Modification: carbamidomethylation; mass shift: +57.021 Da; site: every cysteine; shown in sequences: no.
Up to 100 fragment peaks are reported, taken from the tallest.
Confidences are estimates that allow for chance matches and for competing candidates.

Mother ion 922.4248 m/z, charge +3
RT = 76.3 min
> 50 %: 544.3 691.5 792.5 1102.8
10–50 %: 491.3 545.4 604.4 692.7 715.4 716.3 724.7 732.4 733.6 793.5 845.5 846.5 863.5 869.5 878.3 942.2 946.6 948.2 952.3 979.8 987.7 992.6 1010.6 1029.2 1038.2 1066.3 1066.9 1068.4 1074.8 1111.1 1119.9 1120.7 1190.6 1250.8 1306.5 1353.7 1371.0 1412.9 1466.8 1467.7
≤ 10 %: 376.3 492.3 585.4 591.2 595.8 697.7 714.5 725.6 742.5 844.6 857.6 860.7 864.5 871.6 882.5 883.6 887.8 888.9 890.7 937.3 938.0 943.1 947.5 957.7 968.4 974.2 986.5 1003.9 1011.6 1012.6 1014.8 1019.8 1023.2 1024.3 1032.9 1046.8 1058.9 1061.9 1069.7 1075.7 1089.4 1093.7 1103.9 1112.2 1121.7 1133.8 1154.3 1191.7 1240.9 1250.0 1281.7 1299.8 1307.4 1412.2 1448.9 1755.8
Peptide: LSGLELEDEGM(ox)YICEFATFPTGNR
Est. probability: 99%
Theoretical neutral mass: 2764.2360 Da | Matched intensity: 49% | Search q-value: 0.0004 | Source protein: Nectin-1 (Nectin1, Q9JKF6) | Location: 111-134 | Observed mass: 2764.253 Da
Fragment annotation: 544.3 (y5); 545.4 (y5 13C); 691.5 (y6); 714.5 (a7); 742.5 (b7); 792.5 (y7); 793.5 (y7 13C); 845.5 (y8-H2O); 857.6 (b8); 863.5 (y8); 864.5 (y8 13C); 869.5 (b15-H2O++); 878.3 (b15++); 890.7 (y15++); 986.5 (b9); 987.7 (b17++); 992.6 (y9-H2O); 1010.6 (y9); 1011.6 (y9 13C); 1012.6 (y17++); 1029.2 (b18-H2O++); 1038.2 (b18++); 1102.8 (b19-H2O++); 1133.8 (y19++); 1190.6 (b11); 1191.7 (b11 13C); 1281.7 (y11-H2O); 1299.8 (y11); 1353.7 (b12); 1466.8 (b13); 1467.7 (b13 13C); 1755.8 (b15)

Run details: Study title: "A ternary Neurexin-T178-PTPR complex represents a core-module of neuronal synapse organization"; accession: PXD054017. Organisms in this study: Mus musculus and Rattus norvegicus. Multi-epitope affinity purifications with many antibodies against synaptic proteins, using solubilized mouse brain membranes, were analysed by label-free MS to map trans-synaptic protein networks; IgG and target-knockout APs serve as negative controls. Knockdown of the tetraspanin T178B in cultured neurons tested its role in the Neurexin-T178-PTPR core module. Recorded for this sample: material: brain membrane fraction; treatment: affinity purification with anti-NRX1-3; method: Orbitrap Elite, CID top10. The proteins underwent trypsin digestion. Peptide fragmentation: CID. Expect fragment mass errors of up to 0.5 m/z.